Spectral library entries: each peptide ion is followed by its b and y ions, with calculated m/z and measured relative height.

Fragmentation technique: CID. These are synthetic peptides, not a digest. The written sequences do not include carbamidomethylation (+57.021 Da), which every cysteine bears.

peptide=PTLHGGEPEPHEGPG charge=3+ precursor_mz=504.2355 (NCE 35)
[173.092,9] "y2"
[199.108,6] "b2"
[225.129,4] "b4²⁺"
[230.114,4] "y3"
[253.640,2] "b5²⁺"
[282.150,5] "b6²⁺"
[297.138,6] "y6²⁺"
[346.672,51] "b7²⁺"
[359.156,5] "y4"
[395.198,25] "b8²⁺"
[410.185,100] "y8²⁺"
[449.251,9] "b4"
[459.719,77] "b9²⁺"
[474.707,2] "y9²⁺"
[496.215,3] "y5"
[531.728,3] "y11²⁺"
[563.294,8] "b6"
[576.775,13] "b11²⁺"
[593.268,75] "y6"
[600.257,4] "y12²⁺"
[641.297,10] "b12²⁺"
[656.799,5] "y13²⁺"
[669.807,34] "b13²⁺"
[692.336,63] "b7"
[707.323,16] "y14²⁺"
[718.334,2] "b14²⁺"
[722.310,4] "y7"
[819.363,36] "y8"
[918.432,5] "b9"
[1062.449,2] "y11"

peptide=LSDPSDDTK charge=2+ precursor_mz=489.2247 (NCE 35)
[201.123,32] "b2"
[248.160,18] "y2"
[283.127,1] "y5²⁺"
[316.150,28] "b3"
[331.653,3] "y6²⁺"
[363.187,5] "y3"
[389.167,35] "y7²⁺"
[413.203,4] "b4"
[432.683,3] "y8²⁺"
[478.214,5] "y4"
[565.246,5] "y5"
[615.262,5] "b6"
[662.299,100] "y6"
[730.289,21] "b7"
[777.326,91] "y7"
[831.337,2] "b8"
[864.358,21] "y8"

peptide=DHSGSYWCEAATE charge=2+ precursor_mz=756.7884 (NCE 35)
[249.108,17] "y2"
[253.093,2] "b2"
[320.145,5] "y3"
[391.182,3] "y4"
[484.179,2] "b5"
[520.225,4] "y5"
[561.701,3] "b9²⁺"
[597.219,6] "b10²⁺"
[632.738,16] "b11²⁺"
[647.242,10] "b6"
[680.256,14] "y6"
[683.262,100] "b12²⁺"
[699.275,23] "y12²⁺"
[833.321,21] "b7"
[866.335,9] "y7"
[993.352,12] "b8"
[1029.398,2] "y8"
[1122.395,16] "b9"
[1193.432,29] "b10"
[1260.484,1] "y11"
[1264.469,70] "b11"
[1365.516,5] "b12"

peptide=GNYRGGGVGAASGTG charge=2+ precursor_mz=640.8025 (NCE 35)
[234.108,6] "y3"
[321.140,7] "y4"
[392.178,11] "y5"
[409.699,2] "b9²⁺"
[445.217,5] "b10²⁺"
[463.215,6] "y6"
[473.739,2] "y12²⁺"
[480.736,6] "b11²⁺"
[491.236,6] "b4"
[520.236,24] "y7"
[524.252,24] "b12²⁺"
[548.258,23] "b5"
[552.763,20] "b13²⁺"
[555.270,6] "y13²⁺"
[603.286,100] "b14²⁺"
[605.279,19] "b6"
[612.292,17] "y14²⁺"
[619.305,31] "y8"
[662.300,4] "b7"
[676.326,7] "y9"
[733.348,10] "y10"
[761.369,46] "b8"
[790.369,5] "y11"
[818.390,8] "b9"
[889.427,33] "b10"
[946.470,2] "y12"
[960.465,44] "b11"
[1047.497,23] "b12"
[1104.518,8] "b13"
[1109.533,2] "y13"